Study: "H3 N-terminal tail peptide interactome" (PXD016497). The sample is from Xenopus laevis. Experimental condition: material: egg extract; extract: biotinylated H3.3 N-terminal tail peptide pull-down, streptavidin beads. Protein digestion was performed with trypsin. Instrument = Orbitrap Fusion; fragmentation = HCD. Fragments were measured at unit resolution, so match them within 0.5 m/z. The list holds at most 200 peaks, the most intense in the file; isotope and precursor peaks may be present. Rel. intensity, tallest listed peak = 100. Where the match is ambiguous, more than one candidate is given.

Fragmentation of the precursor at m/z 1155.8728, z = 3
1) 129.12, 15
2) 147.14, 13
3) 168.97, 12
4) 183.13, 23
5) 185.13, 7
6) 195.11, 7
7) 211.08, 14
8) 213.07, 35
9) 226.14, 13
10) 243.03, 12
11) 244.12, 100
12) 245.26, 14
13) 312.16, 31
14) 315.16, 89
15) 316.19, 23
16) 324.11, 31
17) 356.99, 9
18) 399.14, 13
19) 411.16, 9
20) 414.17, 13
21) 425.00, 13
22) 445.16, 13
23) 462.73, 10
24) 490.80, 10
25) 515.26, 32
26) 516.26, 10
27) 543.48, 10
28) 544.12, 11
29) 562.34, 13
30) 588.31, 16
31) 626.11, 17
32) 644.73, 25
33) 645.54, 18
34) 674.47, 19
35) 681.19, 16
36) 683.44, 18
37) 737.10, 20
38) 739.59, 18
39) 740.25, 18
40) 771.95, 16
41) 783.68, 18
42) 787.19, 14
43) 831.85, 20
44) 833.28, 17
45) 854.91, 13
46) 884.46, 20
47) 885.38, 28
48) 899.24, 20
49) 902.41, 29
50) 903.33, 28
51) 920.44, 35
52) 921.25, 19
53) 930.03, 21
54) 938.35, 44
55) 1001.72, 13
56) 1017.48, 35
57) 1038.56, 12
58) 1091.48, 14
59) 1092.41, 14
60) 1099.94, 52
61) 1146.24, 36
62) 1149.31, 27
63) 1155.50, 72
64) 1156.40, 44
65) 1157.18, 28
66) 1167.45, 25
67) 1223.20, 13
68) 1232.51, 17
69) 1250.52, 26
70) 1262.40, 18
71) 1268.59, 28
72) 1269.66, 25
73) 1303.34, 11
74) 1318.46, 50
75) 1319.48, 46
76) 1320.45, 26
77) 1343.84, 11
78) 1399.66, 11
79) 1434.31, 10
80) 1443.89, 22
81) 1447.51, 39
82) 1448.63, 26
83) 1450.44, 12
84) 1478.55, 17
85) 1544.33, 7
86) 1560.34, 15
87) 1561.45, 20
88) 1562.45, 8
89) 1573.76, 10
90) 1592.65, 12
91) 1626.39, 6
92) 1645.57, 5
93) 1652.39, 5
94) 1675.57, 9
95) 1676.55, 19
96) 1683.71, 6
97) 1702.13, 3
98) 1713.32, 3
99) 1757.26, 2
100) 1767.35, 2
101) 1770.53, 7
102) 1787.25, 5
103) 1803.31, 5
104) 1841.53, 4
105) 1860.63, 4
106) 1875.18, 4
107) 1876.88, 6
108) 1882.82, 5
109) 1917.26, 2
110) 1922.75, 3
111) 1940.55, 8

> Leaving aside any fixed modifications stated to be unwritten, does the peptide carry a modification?
No modification to report.

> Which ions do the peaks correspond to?
147.14  y1+
244.12  y2+
315.16  y3+
414.17  y4+
515.26  y5+
902.41  y8+
1017.48  y9+
1318.46  y12+
1447.51  y13+
1675.57  y15+
1099.94  y20++
1443.89  y26++
681.19  b6+
1167.45  b10+
1268.59  b11+
683.44  b12++
1478.55  b13+
831.85  b15++
129.12  y1-H2O+
226.14  y2-H2O+
884.46  y8-H2O+
885.38  y8-NH3+
213.07  b2-H2O+
312.16  b3-H2O+
399.14  b4-H2O+
920.44  b8-H2O+
1250.52  b11-H2O+
1573.76  b14-H2O+
1876.88  a17+
938.35  b8+ or y17++
516.26  y5+ isotope
921.25  b8-H2O+ isotope
1269.66  b11+ isotope
1319.48  y12+ isotope
1448.63  y13+ isotope

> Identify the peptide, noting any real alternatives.
ETVSYTKETQTPILAQNNEGDEDEEETVAPK (firm)

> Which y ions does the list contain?
y1, y2, y3, y4, y5, y8, y9, y12, y13, y15, y20 and y26.